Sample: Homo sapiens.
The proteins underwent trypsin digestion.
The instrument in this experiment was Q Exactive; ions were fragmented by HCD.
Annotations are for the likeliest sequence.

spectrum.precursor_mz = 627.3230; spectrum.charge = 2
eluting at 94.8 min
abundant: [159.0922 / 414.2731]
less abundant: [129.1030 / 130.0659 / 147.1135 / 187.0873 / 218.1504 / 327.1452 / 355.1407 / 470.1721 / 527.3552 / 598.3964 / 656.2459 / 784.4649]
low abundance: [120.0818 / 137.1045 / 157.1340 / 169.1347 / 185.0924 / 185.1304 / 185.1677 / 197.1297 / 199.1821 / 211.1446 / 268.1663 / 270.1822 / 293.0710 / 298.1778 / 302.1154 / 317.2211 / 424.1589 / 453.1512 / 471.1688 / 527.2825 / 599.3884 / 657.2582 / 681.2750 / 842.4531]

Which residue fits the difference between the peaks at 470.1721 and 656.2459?
Gap 186.0738: tryptophan (W), residue mass 186.0793.

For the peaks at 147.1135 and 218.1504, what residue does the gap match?
Delta = 71.0369; match: alanine (A) (residue mass 71.0371).

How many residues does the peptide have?
Number of residues: 11.

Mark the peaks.
147.1135: y1
218.1504: y2
317.2211: y3
414.2731: y4
527.3552: y5
598.3964: y6
784.4649: y7
355.1407: b3
470.1721: b4
656.2459: b5
129.1030: y1-18
327.1452: a3
157.1340: int. AL-28
169.1347: int. PV-28
185.1304: int. AL
197.1297: int. PV
211.1446: int. LP
268.1663: int. PVA
302.1154: int. WD
159.0922: imm(W)

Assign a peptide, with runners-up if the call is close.
(-17.03)-QGWDWALPVAK
Estimated confidence: near certain, 99%

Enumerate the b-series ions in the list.
b3, b4 and b5.